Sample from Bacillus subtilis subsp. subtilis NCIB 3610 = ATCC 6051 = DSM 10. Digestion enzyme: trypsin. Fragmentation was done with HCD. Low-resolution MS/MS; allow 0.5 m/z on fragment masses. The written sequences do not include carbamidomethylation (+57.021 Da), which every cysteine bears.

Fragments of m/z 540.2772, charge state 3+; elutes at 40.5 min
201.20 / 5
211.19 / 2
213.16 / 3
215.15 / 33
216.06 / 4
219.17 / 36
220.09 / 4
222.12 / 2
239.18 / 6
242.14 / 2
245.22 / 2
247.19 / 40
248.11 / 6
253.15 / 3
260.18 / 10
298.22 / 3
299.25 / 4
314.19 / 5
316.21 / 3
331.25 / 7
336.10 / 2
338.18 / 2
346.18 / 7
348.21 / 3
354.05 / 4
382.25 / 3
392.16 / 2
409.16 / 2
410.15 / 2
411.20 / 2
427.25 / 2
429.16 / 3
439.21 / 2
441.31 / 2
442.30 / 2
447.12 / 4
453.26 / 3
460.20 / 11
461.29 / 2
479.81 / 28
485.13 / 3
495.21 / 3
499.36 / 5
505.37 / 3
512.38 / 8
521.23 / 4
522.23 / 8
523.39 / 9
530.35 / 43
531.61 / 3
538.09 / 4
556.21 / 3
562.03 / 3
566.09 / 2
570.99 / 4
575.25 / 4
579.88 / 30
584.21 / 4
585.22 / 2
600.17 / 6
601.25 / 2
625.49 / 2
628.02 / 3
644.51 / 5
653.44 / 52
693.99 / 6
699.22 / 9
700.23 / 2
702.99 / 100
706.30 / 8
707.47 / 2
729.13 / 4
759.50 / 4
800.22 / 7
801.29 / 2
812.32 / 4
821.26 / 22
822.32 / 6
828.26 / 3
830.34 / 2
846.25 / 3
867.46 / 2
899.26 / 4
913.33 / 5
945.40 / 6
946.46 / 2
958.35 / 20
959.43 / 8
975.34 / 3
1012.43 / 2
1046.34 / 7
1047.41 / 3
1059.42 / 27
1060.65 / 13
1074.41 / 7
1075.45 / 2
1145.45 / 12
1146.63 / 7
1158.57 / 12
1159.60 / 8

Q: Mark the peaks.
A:
ion	m/z
b2	215.15
y2-H2O	242.14
y2	260.18
y3	331.25
y4	460.20
y8++	479.81
y9++	530.35
y5	575.25
y10++	579.88
y11++	653.44
y12++	702.99
y6	706.30
y6 iso1	707.47
y13++	759.50
y7	821.26
y7 iso1	822.32
y8	958.35
y8 iso1	959.43
y9	1059.42
y10	1158.57

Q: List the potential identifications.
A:
1. TIVFVTHDMDEAIK | 99%

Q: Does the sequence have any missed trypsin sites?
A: The peptide contains none.

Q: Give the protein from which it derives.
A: Choline transport ATP-binding protein OpuBA (opuBA, Q45460), residues 188 to 201 (not unique: other genes encoding it, 1).

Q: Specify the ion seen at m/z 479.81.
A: Identity of m/z 479.81: y8++ - the last 8 residues (HDMDEAIK), charge 2+.

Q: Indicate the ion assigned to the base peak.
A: m/z 702.99: y12++, the last 12 residues (VFVTHDMDEAIK), charge 2+.